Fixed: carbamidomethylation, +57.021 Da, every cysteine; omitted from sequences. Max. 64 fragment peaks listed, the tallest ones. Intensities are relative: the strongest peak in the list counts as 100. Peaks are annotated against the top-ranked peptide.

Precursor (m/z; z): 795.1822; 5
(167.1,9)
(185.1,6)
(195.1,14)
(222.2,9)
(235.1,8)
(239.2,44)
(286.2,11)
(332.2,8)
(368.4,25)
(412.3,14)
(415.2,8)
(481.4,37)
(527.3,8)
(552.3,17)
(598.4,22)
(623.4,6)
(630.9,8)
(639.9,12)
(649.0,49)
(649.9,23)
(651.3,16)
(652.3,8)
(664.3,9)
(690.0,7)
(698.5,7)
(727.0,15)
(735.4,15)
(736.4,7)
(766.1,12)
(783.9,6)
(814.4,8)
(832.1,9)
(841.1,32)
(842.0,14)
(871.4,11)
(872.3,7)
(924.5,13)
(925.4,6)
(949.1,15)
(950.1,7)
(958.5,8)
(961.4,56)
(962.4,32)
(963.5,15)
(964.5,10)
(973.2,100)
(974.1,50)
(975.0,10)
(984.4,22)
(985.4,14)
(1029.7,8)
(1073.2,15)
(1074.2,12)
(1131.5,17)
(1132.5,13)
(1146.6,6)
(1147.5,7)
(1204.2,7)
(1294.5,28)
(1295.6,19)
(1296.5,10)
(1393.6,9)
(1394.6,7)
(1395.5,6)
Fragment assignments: 973.2 -> y17++, 961.4 -> y8, 649.0 -> b12++, 239.2 -> b2, 481.4 -> y8++, 841.1 -> b16++ or y22+++, 962.4 -> y8 M+1, 1294.5 -> y11, 368.4 -> y6++, 598.4 -> y5, 1295.6 -> y11 M+1, 1131.5 -> y10, 727.0 -> b14++, 949.1 -> b18-H2O++, 1073.2 -> y19++, 735.4 -> y6, 412.3 -> y3, 1132.5 -> y10 M+1, 924.5 -> b8, 664.3 -> b6, 1393.6 -> y12, 167.1 -> y1-H2O, 1029.7 -> y18++, 527.3 -> y4, 1394.6 -> y12 M+1, 698.5 -> b13++, 1204.2 -> y21++, 736.4 -> y6 M+1, 185.1 -> y1, 925.4 -> b8 M+1, 1146.6 -> y20++
Ranked matches: {"THSDSK(+8)PYGPMSVGLDFSLPGMEHVYGIPEHADNLR(+10)": "99%"}
Elemental formula: C162[13C]12H261N41[15N]6O55S2
Calculated monoisotopic mass: 3970.8737 Da
Mass error: +0.2 ppm
Explained intensity: 62%
Organism: Homo sapiens
Measured neutral mass: 3970.875 Da
Order not fixed by the main ion series: T1-H2, S3-K6, P7-Y8, G9-S12, P20-H24, G27-I28, P29-E30, N34-L35

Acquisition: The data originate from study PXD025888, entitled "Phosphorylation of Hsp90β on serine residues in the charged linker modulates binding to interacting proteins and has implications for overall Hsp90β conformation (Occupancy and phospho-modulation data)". The analysed material came from Homo sapiens. Data acquired on Orbitrap Fusion. Fragments were measured at unit resolution, so match them within 0.5 m/z.